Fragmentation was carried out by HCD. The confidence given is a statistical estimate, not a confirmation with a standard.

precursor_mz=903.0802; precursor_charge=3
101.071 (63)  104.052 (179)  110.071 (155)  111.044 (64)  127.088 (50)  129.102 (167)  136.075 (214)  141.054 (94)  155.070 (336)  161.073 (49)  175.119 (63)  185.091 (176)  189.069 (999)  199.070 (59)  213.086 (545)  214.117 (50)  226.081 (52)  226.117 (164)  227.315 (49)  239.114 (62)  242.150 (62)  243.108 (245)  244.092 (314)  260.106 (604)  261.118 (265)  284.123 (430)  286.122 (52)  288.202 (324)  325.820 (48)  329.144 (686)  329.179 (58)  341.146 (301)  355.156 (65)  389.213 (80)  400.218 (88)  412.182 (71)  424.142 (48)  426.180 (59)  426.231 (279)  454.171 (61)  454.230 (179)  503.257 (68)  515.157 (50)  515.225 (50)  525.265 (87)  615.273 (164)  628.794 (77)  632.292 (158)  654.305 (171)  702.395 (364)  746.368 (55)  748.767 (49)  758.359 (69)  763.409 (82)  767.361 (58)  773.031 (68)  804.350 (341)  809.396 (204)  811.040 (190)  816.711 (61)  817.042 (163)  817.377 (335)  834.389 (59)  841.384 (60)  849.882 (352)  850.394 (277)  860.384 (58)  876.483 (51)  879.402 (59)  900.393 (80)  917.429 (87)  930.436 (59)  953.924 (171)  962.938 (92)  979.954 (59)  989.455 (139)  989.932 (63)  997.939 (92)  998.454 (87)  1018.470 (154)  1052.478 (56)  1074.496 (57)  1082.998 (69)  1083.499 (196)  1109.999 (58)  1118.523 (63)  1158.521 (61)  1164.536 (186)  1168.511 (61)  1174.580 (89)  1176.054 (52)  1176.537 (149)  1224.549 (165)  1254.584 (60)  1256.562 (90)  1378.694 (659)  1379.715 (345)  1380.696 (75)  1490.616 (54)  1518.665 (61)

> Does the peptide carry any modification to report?
Yes. To report: deamidation on N20.

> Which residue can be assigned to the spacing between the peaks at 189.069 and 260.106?
Measured gap 71.037 versus residue mass 71.037: a match to alanine (A).

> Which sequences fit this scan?
MGAPDAGLAEYLFDTHTLGN(deam)ENKQN
How sure: 98%

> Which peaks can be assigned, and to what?
b2 189.069; b3 260.106; int. APD 284.123; y7 804.350; y22+++ 13C2 817.377; y2-NH3 244.092; int. GAPD 341.146; y2 261.118; y2-H2O 243.108; imm Y 136.075; int. PDAGL 454.230; imm M 104.052; y16-NH3++ 953.924; y22++ 1224.549; int. GAP 226.117; y5-NH3 615.273; y22+++ 13C 817.042; y5 632.292; imm H 110.071; y9 1018.470; y17-NH3++ 989.455; y17++ 997.939; y11 1256.562; int. PDAGLA 525.265; y8 917.429; y3 389.213; y8-NH3 900.393; y11++ 628.794; y19++ 1082.998; y4 503.257; int. APDA 355.156; imm Q 101.071; y20++ 1118.523; int. AGL 242.150; b5-H2O 454.171; y13 1518.665; y22+++ 816.711; y20-NH3++ 1109.999; y19-NH3++ 1074.496; y21++ 1176.054; a2 161.073